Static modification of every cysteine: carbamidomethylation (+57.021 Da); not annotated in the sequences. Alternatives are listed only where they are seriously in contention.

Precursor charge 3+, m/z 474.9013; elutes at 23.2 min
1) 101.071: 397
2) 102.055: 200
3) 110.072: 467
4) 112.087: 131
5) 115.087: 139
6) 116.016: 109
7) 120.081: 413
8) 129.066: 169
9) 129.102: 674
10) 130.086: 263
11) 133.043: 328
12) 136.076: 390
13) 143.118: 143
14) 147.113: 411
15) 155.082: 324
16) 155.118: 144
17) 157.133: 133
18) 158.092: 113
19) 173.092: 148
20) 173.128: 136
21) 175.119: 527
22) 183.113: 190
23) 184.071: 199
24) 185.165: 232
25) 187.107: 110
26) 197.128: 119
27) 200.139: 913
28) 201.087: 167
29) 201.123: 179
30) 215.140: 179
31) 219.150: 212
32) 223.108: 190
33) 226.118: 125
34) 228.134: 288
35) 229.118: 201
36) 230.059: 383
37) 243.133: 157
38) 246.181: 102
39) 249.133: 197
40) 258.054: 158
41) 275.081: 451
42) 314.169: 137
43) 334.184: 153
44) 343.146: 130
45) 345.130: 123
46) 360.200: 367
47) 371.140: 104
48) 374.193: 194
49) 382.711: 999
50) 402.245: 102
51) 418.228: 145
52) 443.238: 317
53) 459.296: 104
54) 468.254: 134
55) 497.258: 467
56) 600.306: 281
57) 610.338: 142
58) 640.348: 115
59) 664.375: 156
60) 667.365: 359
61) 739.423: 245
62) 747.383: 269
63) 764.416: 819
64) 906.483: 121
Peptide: CNIEAAPGIHGQR [99%]
Mods: only the fixed ones
Monoisotopic mass: 1421.6834 Da
Intensity explained: 45%
Cleavages seen: 9 of 12
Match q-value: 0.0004
Measured neutral mass: 1421.682 Da
Interpreted peaks: 101.07 imm(Q); 102.06 imm(E); 110.07 imm(H); 112.09 imm(R-NH3); 133.04 a1; 158.09 y1-NH3; 175.12 y1; 226.12 int. APG; 249.13 y4++; 258.05 b2-NH3; 275.08 b2; 314.17 int. IEA; 334.18 y6++; 360.20 y3; 371.14 b3-NH3; 374.19 y7-NH3++; 382.71 y7++; 418.23 y8++; 497.26 y4; 610.34 y5; 667.37 y6; 747.38 y7-NH3; 764.42 y7; 906.48 y9

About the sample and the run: Cleavage enzyme: trypsin. Fragmentation was carried out by HCD, with Q Exactive HF as the instrument.